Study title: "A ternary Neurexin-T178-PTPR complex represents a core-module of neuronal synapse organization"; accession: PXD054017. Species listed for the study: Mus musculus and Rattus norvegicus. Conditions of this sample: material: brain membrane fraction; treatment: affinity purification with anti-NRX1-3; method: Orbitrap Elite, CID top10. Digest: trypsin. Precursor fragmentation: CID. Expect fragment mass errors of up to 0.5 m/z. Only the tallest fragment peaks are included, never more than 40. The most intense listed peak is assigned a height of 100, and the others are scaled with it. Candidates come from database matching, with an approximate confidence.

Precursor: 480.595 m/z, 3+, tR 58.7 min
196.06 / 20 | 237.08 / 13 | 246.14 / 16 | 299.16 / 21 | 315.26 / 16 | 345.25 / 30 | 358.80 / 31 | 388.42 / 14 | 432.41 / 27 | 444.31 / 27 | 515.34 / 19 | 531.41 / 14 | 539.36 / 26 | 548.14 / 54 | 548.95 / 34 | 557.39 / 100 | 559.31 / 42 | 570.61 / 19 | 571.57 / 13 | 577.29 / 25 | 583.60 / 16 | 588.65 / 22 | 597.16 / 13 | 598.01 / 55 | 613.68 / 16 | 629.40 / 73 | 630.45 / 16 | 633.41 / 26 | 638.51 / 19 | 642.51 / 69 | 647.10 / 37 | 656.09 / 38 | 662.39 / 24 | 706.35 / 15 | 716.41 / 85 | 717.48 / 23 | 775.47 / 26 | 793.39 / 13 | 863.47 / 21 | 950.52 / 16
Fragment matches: 246.14: y2+ +VK | 345.25: y3+ +V | 629.40: y5+ +FH | 315.26: y5++ | 716.41: y6+ +S | 358.80: y6++ | 863.47: y7+ +F | 432.41: y7++ | 950.52: y8+ +S | 557.39: y9++ +Y | 613.68: y10++ +I | 642.51: y11++ +G | 577.29: b5+ | 548.14: b9++ | 598.01: b10++ +V | 647.10: b11++ +V | 633.41: y11-H2O++ | 196.06: b2-H2O+ | 559.31: b5-H2O+ | 706.35: b6-H2O+ | 793.39: b7-H2O+ | 539.36: b9-H2O++ | 638.51: b11-H2O++ | 299.16: a3+ | 630.45: y5+ 13C | 717.48: y6+ 13C
Hits: {"[Formyl]-KGIYSFSFHVVK": 0.85}
Modifications: formylation on the N-terminus | Elemental formula: C70H102N16O17 | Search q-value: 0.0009 | Measured neutral mass: 1438.763 Da | Residues whose order the peaks leave open: F8-H9